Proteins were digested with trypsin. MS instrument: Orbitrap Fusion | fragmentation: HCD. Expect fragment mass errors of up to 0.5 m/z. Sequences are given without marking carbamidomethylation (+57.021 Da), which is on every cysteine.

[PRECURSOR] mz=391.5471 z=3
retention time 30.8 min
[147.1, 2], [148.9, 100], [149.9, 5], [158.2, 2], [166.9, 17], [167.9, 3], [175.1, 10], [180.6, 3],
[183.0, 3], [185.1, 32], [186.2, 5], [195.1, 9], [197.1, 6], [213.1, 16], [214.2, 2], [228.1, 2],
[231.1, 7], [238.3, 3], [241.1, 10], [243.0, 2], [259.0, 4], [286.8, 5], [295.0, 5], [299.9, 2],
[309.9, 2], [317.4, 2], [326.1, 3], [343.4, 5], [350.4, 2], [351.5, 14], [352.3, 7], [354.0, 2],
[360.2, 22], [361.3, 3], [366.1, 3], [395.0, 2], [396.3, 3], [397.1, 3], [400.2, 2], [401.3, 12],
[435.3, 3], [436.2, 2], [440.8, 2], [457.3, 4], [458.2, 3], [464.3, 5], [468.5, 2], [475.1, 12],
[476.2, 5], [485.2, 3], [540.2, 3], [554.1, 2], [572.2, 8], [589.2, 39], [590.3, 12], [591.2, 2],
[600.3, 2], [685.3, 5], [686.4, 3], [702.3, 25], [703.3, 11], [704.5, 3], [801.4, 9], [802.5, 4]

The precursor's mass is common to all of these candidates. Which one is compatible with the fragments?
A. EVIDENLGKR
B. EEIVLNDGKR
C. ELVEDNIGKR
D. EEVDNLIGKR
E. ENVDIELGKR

Option B, EEIVLNDGKR.

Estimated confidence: secure
Identified fragments:
175.1 y1
231.1 a2
241.1 b2-H2O
259.0 b2
351.5 y6(2+)
360.2 y3
361.3 y3 isotope
401.3 y7(2+)
475.1 y4
476.2 y4 isotope
572.2 y5-NH3
589.2 y5
590.3 y5 isotope
702.3 y6
703.3 y6 isotope
801.4 y7
802.5 y7 isotope